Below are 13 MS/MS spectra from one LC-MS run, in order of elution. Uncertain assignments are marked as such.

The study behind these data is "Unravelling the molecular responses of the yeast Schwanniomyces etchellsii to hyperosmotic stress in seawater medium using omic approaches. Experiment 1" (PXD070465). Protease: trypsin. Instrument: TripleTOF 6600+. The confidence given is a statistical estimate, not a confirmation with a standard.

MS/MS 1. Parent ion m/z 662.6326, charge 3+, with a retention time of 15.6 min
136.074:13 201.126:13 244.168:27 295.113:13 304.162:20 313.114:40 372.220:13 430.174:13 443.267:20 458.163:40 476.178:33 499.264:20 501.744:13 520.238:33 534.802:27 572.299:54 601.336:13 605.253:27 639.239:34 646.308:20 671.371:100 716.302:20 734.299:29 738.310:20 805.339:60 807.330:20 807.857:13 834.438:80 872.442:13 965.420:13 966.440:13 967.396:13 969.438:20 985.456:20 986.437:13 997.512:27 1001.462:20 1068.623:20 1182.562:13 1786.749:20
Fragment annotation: 304.162 y2, 605.253 y5, 734.299 y6, 805.339 y7, 1001.462 y9, 201.126 b2, 985.456 b9, 716.302 y6-H2O
Putative peptide: SIGDWHSTTPVAEGEDER
Confidence in the match: 0.90
Next best: none found
PTMs: none | Elemental formula: C83H124N24O33 | Bonds covered: 6 of 17 | Residues whose order the peaks leave open: S1-I2, G3-T9, P10-V11, G14-D16, E17-R18

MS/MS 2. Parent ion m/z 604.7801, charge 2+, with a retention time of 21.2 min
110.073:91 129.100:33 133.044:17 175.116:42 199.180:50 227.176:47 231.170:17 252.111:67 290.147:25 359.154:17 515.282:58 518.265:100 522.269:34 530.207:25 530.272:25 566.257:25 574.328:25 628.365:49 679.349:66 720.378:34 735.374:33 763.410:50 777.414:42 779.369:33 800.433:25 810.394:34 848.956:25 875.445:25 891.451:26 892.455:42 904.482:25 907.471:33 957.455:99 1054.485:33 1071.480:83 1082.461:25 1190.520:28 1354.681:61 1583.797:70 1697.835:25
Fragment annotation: 175.116 y1, 290.147 y2, 566.257 y4, 679.349 y5, 810.394 y6, 957.455 y7, 1071.480 y8, 252.111 b2, 1054.485 y8-NH3, 110.073 immonium H
Putative peptide: HNFMIFEDR
Confidence in the match: 0.99
Next best: none found
PTMs: none | Elemental formula: C54H77N15O15S | Bonds covered: 7 of 8 | Residues whose order the peaks leave open: F6-E7

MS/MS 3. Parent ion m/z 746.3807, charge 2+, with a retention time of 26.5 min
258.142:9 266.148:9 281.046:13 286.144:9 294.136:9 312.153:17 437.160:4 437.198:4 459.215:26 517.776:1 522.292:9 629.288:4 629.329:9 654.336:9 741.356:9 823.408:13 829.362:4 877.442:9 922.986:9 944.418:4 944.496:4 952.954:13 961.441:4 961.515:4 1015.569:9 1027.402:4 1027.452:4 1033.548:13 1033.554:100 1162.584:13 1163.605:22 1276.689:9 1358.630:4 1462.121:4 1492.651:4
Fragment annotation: 522.292 y4, 823.408 y7, 1033.554 y9, 1162.584 y10, 459.215 b4, 258.142 y2-H2O, 629.329 y11-H2O++, 312.153 b3-H2O
Putative peptide: ESIEPLTEAFVEK
Confidence in the match: 0.90
Next best: none found
PTMs: none | Elemental formula: C67H106N14O24 | Bonds covered: 4 of 12 | Residues whose order the peaks leave open: E1-I3, P5-L6, T7-A9, F10-K13

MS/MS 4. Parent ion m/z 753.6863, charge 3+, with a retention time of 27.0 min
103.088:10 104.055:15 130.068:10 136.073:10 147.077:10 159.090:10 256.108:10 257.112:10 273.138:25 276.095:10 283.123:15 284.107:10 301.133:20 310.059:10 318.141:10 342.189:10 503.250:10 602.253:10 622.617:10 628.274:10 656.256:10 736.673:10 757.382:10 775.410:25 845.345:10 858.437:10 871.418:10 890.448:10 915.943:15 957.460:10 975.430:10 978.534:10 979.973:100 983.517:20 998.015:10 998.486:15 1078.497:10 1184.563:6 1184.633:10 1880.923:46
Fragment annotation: 147.077 y1, 858.437 y14++, 915.943 y15++, 979.973 y17++, 301.133 b2, 983.517 y8-H2O, 283.123 b2-H2O, 284.107 b2-NH3, 273.138 a2, 159.090 immonium W
Putative peptide: NWGADSDERNILLEHFSQQ
Confidence in the match: 0.90
Next best: none found
PTMs: none | Elemental formula: C97H143N29O34 | Bonds covered: 4 of 18 | Residues whose order the peaks leave open: N1-W2, G3-A4, S6-Q18

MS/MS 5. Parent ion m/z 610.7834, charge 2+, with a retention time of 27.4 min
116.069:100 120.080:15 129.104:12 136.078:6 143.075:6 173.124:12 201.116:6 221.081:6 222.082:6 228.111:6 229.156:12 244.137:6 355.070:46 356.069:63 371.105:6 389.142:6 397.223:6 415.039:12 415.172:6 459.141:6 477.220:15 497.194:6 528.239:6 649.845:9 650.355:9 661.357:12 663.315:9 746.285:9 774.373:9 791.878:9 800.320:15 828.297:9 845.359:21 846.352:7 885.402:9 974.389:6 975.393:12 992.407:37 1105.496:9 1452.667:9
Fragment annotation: 116.069 y1, 229.156 y2, 746.285 b7, 845.359 b8, 992.407 b9, 1105.496 b10, 974.389 b9-H2O, 975.393 b9-NH3, 120.080 immonium F
Putative peptide: AMEQGNDVFLP
Confidence in the match: 0.90
Next best: none found
PTMs: none | Elemental formula: C53H81N13O18S | Bonds covered: 4 of 10 | Residues whose order the peaks leave open: A1-D7

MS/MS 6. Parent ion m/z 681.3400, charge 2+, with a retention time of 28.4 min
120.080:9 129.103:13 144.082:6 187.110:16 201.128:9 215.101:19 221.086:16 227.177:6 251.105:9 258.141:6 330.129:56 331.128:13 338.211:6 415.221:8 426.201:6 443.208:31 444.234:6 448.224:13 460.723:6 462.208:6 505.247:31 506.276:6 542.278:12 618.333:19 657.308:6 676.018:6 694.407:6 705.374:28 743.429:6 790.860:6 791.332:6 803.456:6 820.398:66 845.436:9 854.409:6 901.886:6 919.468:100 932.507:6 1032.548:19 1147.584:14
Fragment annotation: 505.247 y4, 618.333 y5, 705.374 y6, 820.398 y7, 919.468 y8, 1032.548 y9, 1147.584 y10, 215.101 b2, 330.129 b3, 443.208 b4, 542.278 b5, 657.308 b6, 187.110 a2, 415.221 a4
Putative peptide: DVDIVDSIGC(cam)LR
Confidence in the match: 0.99
Next best: none found
PTMs: carbamidomethylation on C10 | Elemental formula: C56H96N16O21S | Bonds covered: 7 of 11 | Residues whose order the peaks leave open: D1-V2, G9-R12

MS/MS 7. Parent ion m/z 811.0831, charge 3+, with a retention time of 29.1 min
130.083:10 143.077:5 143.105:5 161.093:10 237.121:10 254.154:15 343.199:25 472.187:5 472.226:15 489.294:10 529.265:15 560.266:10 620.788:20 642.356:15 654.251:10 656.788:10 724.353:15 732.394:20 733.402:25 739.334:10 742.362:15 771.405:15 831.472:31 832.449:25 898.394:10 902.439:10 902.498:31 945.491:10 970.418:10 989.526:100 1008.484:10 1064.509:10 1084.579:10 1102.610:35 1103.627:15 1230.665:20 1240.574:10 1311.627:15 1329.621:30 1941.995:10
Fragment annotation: 489.294 y4, 732.394 y6, 831.472 y7, 902.498 y8, 989.526 y9, 1102.610 y10, 1230.665 y12, 343.199 b4, 529.265 b6, 642.356 b7, 1329.621 b14, 1084.579 y10-H2O, 1941.995 y19-H2O, 254.154 b3-H2O, 1240.574 b13-H2O, 1311.627 b14-H2O
Putative peptide: GTIAEGLQDQSTGAISAVDQQLTK
Confidence in the match: 0.90
Next best: none found
PTMs: none | Elemental formula: C101H171N29O40 | Bonds covered: 10 of 23 | Residues whose order the peaks leave open: G1-A4, E5-G6, Q8-T12, G13-A14, D19-Q20, Q21-K24

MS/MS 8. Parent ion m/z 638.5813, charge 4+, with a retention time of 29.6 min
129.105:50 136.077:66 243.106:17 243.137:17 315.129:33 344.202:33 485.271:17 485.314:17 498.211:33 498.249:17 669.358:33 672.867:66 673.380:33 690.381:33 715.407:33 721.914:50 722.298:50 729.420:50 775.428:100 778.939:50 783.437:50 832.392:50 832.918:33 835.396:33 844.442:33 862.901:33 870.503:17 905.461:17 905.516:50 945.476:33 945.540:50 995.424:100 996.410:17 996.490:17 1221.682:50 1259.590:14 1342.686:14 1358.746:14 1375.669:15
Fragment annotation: 722.298 y6, 835.396 y7, 995.424 y8, 498.211 y8++, 832.392 y14++, 945.476 y16++, 775.428 b7, 672.867 b12++, 729.420 b13++, 778.939 b14++, 870.503 b8-H2O
Putative peptide: AKFDISLIADRNLVC(cam)LSNMNEK
Confidence in the match: 0.90
Next best: none found
PTMs: carbamidomethylation on C15 | Elemental formula: C109H183N31O35S2 | Bonds covered: 8 of 21 | Residues whose order the peaks leave open: A1-S6, A9-N12, S17-K22

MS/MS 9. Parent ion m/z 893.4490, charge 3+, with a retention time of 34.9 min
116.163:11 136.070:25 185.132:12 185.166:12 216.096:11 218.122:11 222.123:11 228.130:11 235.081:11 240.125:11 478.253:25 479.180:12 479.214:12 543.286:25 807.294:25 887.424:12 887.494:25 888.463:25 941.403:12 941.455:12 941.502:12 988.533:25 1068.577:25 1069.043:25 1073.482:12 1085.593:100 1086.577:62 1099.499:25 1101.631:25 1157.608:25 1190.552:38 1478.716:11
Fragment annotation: 887.494 y7, 988.533 y8, 1085.593 y9, 543.286 y9++, 1086.577 y19++, 1190.552 b10, 1068.577 y9-NH3, 887.424 b16-H2O++, 479.180 int YDEA
Putative peptide: VYDEADRLLDQGFAPTLEVIEER
Confidence in the match: 0.60
Next best: none found

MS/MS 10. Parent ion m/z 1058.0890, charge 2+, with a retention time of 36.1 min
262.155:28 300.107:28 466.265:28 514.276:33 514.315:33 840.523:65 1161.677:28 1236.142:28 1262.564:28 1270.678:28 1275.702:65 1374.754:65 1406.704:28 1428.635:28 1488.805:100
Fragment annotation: 1275.702 y12, 1374.754 y13, 1488.805 y14, 1270.678 b12
Putative peptide: IGFPVINVDVDTNTGSLILK
Confidence in the match: 0.60
Next best: none found

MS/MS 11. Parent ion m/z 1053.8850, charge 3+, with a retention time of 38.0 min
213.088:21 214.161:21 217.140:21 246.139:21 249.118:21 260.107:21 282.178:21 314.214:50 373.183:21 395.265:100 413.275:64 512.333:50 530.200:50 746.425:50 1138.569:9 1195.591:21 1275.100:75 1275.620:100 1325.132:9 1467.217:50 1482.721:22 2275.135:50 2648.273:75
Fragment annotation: 2275.135 y21, 1275.100 y24++, 2648.273 y25, 1467.217 y28++, 314.214 b3, 413.275 b4, 512.333 b5, 395.265 b4-H2O, 260.107 int VC(cam)
Putative peptide: LLSVVVC(cam)GGGPTGVEVAGELQDYIDQDLKK
Confidence in the match: 0.60
Next best: none found

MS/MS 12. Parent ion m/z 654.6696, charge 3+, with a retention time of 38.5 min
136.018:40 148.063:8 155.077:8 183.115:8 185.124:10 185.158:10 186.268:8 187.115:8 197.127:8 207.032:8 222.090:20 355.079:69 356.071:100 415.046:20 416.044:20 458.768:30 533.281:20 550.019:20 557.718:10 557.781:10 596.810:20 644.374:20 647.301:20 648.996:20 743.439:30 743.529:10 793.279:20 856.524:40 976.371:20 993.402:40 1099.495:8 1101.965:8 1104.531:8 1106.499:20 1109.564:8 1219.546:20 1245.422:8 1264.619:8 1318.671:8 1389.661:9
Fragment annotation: 644.374 y6, 743.439 y7, 856.524 y8, 993.402 b8, 1106.499 b9, 1219.546 b10, 1389.661 b12, 976.371 b8-NH3, 648.996 precursor-NH3+++
Putative peptide: QGYWEEAEIIVANIQAK
Confidence in the match: 0.90
Next best: none found
PTMs: none | Elemental formula: C89H136N22O28 | Bonds covered: 5 of 16 | Residues whose order the peaks leave open: Q1-E8, N13-K17

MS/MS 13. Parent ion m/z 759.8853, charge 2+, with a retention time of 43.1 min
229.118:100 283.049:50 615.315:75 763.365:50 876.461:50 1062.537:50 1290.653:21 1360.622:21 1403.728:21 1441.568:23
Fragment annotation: 763.365 y6, 876.461 y7, 1062.537 y8, 1290.653 y10, 1403.728 y11, 229.118 b2
Putative peptide: DIIDWLGFEPWK
Confidence in the match: 0.90
Next best: none found
PTMs: none | Elemental formula: C75H103N15O19 | Bonds covered: 5 of 11 | Residues whose order the peaks leave open: I3-D4, G7-K12